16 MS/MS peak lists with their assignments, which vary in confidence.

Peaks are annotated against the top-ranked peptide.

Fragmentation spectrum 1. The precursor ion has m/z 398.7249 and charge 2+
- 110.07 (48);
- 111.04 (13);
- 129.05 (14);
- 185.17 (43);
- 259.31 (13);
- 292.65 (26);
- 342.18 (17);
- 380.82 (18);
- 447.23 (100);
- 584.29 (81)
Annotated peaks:
y4 447.23
y5 584.29
imm. H 110.07
a2 185.17
y5 2+ 292.65
y6 2+ 342.18
ID: IVHSGQR (likely)

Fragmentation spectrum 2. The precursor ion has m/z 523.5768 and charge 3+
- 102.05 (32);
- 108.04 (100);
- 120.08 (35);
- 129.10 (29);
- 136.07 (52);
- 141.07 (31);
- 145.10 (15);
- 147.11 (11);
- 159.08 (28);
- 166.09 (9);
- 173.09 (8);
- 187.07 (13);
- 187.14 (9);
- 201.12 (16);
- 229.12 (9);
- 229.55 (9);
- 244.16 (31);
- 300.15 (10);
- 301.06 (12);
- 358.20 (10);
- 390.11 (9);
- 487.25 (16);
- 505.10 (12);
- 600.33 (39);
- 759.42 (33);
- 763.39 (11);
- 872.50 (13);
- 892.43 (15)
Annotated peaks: no ion series assigned
ID: no reliable match

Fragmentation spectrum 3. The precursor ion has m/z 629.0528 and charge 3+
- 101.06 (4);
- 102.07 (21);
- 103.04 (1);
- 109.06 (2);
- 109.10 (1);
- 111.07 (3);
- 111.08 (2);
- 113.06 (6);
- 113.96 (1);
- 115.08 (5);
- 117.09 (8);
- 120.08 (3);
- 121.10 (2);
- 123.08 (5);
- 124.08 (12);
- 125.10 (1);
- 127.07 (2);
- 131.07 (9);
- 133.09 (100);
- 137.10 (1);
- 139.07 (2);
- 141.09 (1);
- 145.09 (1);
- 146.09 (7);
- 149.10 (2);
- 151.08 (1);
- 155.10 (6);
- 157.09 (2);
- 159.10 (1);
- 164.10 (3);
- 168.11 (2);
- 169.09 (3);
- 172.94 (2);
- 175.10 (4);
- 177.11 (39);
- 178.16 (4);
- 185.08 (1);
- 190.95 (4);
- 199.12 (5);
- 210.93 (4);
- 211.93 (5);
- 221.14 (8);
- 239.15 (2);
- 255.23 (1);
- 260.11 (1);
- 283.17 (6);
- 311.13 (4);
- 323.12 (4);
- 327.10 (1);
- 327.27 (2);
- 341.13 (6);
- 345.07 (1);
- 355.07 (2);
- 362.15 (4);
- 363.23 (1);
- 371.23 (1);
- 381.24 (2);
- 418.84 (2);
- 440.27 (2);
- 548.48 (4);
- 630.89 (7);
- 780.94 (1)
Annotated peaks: no ion series assigned
ID: none found

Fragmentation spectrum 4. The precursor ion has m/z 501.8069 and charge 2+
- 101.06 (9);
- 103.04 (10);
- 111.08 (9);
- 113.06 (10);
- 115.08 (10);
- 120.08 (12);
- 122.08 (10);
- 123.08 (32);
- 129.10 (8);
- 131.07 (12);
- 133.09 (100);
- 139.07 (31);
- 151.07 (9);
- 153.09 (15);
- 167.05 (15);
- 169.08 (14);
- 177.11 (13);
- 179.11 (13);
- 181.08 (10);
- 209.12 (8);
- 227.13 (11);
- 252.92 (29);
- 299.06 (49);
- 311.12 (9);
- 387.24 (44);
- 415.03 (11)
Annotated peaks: no ion series assigned
ID: unknown

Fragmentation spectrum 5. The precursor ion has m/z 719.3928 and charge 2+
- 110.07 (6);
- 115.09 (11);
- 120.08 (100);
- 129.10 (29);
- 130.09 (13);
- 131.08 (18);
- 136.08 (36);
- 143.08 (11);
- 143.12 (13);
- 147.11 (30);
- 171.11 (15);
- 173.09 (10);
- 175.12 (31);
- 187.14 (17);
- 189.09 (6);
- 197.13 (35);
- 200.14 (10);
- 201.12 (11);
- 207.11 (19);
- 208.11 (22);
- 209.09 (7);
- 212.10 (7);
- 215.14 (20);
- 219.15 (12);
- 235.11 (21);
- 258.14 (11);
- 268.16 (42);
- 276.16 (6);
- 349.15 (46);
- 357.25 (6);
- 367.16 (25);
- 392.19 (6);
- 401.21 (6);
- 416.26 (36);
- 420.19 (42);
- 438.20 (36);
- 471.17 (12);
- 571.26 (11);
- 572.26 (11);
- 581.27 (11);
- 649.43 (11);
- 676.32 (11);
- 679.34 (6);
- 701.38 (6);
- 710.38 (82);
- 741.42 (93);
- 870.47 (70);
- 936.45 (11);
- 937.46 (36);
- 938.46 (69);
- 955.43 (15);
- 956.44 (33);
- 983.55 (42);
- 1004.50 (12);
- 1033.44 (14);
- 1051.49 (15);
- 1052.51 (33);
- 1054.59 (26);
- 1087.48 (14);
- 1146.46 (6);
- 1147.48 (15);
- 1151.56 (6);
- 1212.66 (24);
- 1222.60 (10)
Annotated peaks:
y7 741.42
parent-H2O 2+ 710.38
y8 870.47
y9 983.55
y4 416.26
b5-NH3 438.20
y1 175.12
y10 1054.59
b4-NH3 367.16
y12 1212.66
b2-H2O 208.11
b10-H2O 1004.50
b2-NH3 209.09
b7-H2O 679.34
ID: QPGTAIEPLDAVAR (confident)
PTMs: none
Residues whose order the peaks leave open: Q1-P2, G3-T4, P8-D10, A11-A13

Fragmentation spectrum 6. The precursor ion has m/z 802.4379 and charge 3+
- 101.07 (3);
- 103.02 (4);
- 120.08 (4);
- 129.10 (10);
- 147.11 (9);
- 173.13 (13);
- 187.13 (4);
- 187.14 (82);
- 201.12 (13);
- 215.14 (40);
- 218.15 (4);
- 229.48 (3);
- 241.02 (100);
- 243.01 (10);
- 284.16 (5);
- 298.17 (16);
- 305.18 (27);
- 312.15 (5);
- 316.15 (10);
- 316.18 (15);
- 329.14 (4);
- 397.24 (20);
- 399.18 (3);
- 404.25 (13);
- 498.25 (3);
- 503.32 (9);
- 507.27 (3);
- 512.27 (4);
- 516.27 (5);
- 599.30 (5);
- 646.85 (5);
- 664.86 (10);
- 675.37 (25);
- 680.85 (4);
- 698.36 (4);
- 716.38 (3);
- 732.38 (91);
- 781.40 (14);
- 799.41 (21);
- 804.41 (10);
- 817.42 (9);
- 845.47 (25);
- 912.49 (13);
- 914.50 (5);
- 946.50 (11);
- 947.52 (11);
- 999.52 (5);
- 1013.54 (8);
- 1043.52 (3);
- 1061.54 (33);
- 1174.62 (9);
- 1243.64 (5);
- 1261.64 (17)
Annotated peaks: no ion series assigned
ID: no confident match

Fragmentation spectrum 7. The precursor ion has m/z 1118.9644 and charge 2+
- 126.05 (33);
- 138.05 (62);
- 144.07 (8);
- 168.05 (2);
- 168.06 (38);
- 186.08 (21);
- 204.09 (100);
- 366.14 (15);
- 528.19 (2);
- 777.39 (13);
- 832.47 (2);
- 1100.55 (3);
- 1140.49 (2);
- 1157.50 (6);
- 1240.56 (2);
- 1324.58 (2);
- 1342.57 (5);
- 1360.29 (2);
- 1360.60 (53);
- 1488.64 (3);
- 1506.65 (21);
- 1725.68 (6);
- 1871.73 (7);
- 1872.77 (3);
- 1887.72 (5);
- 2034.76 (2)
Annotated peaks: no ion series assigned
ID: no peptide assigned

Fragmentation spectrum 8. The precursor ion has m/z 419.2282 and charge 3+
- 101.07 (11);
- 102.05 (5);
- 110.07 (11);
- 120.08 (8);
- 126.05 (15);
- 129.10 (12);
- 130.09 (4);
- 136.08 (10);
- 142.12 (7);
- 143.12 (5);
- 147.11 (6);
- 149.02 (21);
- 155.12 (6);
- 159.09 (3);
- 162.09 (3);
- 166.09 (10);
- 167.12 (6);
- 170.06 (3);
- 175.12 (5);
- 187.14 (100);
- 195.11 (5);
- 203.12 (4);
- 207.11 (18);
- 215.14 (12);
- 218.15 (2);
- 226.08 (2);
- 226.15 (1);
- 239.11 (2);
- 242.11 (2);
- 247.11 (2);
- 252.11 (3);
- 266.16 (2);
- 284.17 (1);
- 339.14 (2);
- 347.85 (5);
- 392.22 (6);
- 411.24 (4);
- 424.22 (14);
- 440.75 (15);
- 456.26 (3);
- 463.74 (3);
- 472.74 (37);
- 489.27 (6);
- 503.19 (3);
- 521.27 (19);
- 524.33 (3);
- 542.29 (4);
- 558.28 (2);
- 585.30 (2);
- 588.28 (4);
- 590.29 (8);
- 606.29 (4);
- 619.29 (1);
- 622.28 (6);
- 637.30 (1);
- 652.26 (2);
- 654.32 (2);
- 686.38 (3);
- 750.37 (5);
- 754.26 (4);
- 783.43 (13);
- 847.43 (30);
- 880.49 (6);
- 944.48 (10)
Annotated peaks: no ion series assigned
ID: no confident match

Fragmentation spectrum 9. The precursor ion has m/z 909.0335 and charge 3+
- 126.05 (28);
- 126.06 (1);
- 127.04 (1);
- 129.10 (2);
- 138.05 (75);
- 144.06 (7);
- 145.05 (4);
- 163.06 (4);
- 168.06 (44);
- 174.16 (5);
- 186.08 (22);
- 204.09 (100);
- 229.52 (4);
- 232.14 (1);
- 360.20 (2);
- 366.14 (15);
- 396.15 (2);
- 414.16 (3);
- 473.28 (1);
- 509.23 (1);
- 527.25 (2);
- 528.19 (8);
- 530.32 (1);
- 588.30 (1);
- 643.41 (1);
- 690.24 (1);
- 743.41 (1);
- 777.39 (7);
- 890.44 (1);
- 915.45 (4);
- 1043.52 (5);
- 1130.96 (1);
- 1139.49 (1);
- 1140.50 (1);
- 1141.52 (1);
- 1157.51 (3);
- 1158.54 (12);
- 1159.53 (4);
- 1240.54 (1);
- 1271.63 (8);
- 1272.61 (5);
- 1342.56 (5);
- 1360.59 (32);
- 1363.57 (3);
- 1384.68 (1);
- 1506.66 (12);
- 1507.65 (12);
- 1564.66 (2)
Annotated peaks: no ion series assigned
ID: no reliable match

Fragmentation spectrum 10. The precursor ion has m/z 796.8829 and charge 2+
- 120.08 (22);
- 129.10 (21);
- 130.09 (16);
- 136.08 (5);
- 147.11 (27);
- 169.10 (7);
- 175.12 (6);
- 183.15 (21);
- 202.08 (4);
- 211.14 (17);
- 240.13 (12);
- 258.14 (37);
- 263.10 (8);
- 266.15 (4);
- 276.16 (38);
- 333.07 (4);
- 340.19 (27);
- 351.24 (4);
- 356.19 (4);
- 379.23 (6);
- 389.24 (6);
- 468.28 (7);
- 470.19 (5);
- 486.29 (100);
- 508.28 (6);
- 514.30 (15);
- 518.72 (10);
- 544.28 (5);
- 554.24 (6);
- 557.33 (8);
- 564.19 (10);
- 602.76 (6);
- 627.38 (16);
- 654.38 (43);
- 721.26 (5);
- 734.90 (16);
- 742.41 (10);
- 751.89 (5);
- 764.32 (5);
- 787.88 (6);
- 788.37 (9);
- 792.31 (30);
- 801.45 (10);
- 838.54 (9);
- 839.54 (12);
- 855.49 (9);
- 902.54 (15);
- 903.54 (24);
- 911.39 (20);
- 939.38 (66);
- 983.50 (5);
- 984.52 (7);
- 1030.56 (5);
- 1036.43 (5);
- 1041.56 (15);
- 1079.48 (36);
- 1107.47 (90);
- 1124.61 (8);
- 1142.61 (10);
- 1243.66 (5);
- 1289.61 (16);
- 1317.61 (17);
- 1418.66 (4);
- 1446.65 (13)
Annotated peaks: no ion series assigned
ID: no reliable match

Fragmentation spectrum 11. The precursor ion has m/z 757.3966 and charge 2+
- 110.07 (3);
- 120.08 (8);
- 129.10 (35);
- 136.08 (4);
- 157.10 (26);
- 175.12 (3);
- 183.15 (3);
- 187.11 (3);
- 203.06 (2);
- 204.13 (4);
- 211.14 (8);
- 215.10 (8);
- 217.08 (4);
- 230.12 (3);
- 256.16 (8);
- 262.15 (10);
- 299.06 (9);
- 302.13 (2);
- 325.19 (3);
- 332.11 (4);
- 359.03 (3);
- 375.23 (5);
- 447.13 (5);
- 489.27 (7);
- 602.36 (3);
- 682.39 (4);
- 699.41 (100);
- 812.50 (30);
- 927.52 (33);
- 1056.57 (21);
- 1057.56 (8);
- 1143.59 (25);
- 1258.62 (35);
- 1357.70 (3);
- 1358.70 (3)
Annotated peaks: no ion series assigned
ID: unidentified

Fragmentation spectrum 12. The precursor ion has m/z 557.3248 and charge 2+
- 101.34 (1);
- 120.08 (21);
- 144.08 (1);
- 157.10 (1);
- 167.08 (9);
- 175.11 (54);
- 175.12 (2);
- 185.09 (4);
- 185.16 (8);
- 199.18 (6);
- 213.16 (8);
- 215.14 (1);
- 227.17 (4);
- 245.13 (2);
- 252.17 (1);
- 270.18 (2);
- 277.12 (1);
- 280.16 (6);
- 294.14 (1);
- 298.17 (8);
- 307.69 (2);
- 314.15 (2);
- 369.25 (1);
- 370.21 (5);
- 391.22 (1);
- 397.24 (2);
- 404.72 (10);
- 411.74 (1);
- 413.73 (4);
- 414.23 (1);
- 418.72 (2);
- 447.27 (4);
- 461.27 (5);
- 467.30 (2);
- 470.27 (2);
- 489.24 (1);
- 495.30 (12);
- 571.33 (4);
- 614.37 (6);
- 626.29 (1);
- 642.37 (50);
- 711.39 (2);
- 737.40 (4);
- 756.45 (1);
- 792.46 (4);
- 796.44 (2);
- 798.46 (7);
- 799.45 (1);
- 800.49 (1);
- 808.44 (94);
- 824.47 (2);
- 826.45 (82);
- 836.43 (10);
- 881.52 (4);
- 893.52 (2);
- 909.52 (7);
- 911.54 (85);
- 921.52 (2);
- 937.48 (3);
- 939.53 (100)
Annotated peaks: no ion series assigned
ID: not identified

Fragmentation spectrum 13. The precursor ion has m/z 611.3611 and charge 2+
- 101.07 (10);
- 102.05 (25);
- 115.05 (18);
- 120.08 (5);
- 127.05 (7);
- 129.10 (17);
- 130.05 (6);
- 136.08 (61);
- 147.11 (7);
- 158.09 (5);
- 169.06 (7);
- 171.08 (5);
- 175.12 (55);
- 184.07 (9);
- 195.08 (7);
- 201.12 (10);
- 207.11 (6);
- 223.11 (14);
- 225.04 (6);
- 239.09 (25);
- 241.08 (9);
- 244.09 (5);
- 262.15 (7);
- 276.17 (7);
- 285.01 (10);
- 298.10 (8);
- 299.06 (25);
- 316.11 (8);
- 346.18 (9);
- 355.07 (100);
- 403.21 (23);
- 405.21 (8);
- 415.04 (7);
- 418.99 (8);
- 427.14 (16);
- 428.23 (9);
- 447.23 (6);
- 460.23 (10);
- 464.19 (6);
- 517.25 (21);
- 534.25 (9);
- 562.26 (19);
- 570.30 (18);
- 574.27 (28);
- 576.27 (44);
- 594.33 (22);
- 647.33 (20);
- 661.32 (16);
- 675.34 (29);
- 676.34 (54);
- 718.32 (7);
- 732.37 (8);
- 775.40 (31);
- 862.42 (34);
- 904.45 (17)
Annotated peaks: no ion series assigned
ID: no reliable match

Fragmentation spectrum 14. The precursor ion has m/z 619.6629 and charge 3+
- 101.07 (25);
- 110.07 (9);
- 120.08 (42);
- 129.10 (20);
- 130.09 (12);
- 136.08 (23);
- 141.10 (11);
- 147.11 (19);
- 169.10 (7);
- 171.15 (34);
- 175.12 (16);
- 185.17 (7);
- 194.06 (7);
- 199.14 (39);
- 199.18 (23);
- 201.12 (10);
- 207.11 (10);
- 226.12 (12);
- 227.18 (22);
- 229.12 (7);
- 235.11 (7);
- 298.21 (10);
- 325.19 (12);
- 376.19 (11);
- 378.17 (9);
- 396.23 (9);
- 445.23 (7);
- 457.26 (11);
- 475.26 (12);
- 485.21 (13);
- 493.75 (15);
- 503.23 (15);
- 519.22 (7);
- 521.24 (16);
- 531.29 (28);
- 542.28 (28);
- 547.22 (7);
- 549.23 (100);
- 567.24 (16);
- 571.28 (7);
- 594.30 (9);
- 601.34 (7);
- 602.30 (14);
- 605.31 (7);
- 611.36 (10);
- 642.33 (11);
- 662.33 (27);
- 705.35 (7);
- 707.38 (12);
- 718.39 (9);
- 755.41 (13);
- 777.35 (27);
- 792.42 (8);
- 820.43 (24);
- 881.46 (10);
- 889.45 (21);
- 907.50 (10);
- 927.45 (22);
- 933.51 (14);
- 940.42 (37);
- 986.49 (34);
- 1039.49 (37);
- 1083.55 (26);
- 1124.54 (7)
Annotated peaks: no ion series assigned
ID: unidentified

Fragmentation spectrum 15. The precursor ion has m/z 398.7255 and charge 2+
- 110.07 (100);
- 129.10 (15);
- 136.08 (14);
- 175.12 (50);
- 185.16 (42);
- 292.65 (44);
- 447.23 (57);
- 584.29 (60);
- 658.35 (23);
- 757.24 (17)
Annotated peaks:
imm. H 110.07
y5 584.29
y4 447.23
y1 175.12
y5 2+ 292.65
a2 185.16
ID: IVHSGQR (likely)

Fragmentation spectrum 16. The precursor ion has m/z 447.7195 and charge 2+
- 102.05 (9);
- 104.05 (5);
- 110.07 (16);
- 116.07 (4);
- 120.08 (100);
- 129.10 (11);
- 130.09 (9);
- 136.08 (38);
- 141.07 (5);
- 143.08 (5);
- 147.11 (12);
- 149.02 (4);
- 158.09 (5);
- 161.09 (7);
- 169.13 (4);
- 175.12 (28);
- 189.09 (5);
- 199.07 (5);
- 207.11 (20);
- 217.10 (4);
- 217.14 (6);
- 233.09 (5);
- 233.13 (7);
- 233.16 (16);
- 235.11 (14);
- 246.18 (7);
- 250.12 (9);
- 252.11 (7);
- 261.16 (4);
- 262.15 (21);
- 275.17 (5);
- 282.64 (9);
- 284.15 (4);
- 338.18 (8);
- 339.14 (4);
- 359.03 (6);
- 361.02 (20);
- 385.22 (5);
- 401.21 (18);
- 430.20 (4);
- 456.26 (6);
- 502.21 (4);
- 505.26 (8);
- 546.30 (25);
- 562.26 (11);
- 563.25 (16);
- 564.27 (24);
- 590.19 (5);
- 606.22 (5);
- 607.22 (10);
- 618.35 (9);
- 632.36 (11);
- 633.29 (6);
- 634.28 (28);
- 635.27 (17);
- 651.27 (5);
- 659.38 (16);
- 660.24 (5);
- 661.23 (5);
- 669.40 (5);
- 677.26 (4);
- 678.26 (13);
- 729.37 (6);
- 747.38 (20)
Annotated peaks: no ion series assigned
ID: unidentified

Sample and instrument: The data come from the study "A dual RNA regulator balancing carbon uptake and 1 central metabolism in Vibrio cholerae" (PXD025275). The sample was prepared from Vibrio cholerae O1 biovar El Tor str. N16961. Conditions of this sample: material: cell lysate immunoprecipitate; genotype: wild type with empty vector control; treatment: anti-FLAG pull-down; medium: LB; time: mid-log phase. Proteins were subjected to digestion with trypsin. Acquisition details: instrument Q Exactive Plus, fragmentation HCD.